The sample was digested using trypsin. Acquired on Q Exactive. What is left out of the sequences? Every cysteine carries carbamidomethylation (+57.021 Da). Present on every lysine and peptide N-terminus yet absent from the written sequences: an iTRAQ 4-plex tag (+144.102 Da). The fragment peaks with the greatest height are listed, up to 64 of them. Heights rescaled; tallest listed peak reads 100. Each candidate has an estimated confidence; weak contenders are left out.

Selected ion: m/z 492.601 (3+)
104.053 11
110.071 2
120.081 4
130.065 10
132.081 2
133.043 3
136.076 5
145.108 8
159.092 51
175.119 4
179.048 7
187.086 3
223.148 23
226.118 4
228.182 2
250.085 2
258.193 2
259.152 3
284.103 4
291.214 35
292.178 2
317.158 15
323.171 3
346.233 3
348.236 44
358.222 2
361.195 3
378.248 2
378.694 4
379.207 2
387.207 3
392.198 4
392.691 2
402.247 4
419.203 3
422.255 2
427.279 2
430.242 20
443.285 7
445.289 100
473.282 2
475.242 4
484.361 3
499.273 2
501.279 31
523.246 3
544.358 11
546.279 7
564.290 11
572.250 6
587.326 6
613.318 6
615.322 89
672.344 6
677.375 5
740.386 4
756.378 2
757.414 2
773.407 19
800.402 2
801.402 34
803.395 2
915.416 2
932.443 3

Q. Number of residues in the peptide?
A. The peptide has 11 residues.

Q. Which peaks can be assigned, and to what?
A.
445.289 y3
615.322 b5
159.092 W immonium
348.236 y2
291.214 y1
801.402 b6
501.279 b4
223.148 y3++
430.242 b3
773.407 a6
317.158 b2
104.053 M immonium
544.358 y4
145.108 intact tag
587.326 a5
402.247 a3
932.443 b7
915.416 b7-NH3
473.282 a4
427.279 y3-H2O

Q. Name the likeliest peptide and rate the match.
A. GDLANWMVPGK (99%)

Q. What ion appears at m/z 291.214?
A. m/z 291.214 is y1: the last residue (K), charge 1+.